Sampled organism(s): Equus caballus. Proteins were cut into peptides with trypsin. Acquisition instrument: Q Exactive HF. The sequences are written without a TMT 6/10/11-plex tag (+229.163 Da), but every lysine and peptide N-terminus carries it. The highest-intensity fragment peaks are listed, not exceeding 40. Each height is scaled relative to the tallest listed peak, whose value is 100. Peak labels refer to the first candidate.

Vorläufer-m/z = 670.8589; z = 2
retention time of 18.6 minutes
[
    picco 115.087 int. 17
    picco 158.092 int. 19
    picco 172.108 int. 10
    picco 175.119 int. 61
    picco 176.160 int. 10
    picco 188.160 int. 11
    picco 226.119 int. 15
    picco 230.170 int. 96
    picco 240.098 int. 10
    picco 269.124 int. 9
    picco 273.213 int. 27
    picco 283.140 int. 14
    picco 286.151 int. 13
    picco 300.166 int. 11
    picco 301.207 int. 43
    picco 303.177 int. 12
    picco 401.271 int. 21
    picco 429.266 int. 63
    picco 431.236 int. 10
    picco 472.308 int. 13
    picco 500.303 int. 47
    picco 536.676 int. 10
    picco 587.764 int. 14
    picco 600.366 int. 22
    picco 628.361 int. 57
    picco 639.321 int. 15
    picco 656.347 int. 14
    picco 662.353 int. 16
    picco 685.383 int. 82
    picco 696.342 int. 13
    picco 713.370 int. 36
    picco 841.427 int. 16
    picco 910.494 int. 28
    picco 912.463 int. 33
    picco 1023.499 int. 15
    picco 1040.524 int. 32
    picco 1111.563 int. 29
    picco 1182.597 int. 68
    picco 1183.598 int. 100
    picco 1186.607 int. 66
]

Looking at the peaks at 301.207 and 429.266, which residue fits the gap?
The two peaks differ by 128.059; this matches glutamine (Q), residue mass 128.059.

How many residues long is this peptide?
Its length is 10 residues.

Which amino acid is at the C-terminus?
R = arginine.

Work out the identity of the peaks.
175.119	y1
303.177	y2
431.236	y3
656.347	y5
713.370	y6
841.427	y7
912.463	y8
1040.524	y9
301.207	b1
429.266	b2
500.303	b3
628.361	b4
685.383	b5
910.494	b7
158.092	y1-NH3
286.151	y2-NH3
639.321	y5-NH3
696.342	y6-NH3
1023.499	y9-NH3
273.213	a1
401.271	a2
472.308	a3
600.366	a4
662.353	precursor-NH3²⁺
226.119	int(PQ)
283.140	int(QGP)
230.170	cleaved tag

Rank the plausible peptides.
  AQAQGPQQQR | near certain, 99%

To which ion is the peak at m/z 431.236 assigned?
m/z 431.236 is identified as y3, representing the last 3 residues (QQR), charge 1+.

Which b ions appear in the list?
b1, b2, b3, b4, b5 and b7.

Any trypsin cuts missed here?
Zero missed sites.